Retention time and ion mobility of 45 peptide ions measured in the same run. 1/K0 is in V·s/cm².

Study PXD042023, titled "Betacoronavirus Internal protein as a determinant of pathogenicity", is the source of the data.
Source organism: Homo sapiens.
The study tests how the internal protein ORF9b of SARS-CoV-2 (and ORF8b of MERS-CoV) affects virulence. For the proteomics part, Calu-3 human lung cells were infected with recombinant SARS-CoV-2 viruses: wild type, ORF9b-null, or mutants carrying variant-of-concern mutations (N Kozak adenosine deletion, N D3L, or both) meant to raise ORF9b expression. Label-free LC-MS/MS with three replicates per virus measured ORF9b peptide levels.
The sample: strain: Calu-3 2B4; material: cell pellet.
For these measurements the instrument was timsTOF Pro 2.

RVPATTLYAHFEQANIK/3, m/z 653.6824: 30.9 min, 1/K0 0.934
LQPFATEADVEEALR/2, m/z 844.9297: 43.4 min, 1/K0 1.092
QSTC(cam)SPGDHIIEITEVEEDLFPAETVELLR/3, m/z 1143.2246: 54.6 min, 1/K0 1.086
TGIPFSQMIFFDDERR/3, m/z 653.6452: 47.9 min, 1/K0 0.881
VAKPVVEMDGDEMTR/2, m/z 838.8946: 25.2 min, 1/K0 1.053
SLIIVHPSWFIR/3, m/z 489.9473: 44.8 min, 1/K0 0.748
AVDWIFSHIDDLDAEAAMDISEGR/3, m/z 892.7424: 53.1 min, 1/K0 1.114
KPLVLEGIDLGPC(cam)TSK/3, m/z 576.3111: 38.6 min, 1/K0 0.809
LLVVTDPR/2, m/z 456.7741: 27.4 min, 1/K0 0.821
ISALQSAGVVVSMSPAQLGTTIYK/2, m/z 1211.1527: 48.7 min, 1/K0 1.327
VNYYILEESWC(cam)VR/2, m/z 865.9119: 45.6 min, 1/K0 1.098
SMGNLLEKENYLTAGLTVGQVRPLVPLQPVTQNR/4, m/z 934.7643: 49.1 min, 1/K0 1.089
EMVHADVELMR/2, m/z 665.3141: 29.5 min, 1/K0 0.949
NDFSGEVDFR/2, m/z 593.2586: 31.2 min, 1/K0 0.888
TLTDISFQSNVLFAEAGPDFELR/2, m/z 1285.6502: 53.2 min, 1/K0 1.341
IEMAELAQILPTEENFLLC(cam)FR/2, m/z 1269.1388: 58.2 min, 1/K0 1.325
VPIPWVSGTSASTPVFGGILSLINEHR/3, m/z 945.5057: 55.9 min, 1/K0 1.170
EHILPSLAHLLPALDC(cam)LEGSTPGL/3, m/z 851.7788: 54.8 min, 1/K0 0.992
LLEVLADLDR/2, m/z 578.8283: 45.7 min, 1/K0 0.908
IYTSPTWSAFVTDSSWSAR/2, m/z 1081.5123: 47.6 min, 1/K0 1.241
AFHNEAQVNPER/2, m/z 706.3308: 13.4 min, 1/K0 0.949
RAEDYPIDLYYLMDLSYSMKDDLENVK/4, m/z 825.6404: 54.0 min, 1/K0 1.024
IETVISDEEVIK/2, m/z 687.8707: 35.7 min, 1/K0 1.007
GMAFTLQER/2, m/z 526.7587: 30.3 min, 1/K0 0.854
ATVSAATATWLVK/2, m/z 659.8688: 37.4 min, 1/K0 1.029
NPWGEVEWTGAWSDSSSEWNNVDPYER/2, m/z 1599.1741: 50.2 min, 1/K0 1.414
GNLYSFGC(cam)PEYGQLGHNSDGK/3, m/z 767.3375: 34.7 min, 1/K0 0.986
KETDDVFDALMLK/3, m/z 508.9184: 43.7 min, 1/K0 0.791
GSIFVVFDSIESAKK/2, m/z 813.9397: 44.8 min, 1/K0 1.104
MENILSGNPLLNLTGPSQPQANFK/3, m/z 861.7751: 50.8 min, 1/K0 0.976
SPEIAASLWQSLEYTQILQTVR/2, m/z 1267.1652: 55.4 min, 1/K0 1.327
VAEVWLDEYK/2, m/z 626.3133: 37.5 min, 1/K0 0.938
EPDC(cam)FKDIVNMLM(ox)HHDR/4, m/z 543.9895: 41.7 min, 1/K0 0.790
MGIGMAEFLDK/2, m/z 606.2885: 43.1 min, 1/K0 0.915
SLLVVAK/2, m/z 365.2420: 30.2 min, 1/K0 0.729
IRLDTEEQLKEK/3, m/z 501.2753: 18.8 min, 1/K0 0.816
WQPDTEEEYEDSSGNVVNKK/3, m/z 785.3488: 26.1 min, 1/K0 0.990
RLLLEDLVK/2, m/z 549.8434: 38.8 min, 1/K0 0.891
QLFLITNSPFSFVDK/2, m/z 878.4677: 52.7 min, 1/K0 1.133
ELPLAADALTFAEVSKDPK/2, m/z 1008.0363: 46.1 min, 1/K0 1.331
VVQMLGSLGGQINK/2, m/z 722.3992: 37.1 min, 1/K0 1.069
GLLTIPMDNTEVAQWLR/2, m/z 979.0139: 53.0 min, 1/K0 1.172
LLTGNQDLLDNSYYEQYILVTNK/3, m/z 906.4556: 49.7 min, 1/K0 1.079
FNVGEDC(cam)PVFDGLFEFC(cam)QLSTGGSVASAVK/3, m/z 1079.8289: 55.3 min, 1/K0 1.203
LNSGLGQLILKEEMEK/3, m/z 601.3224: 39.9 min, 1/K0 0.828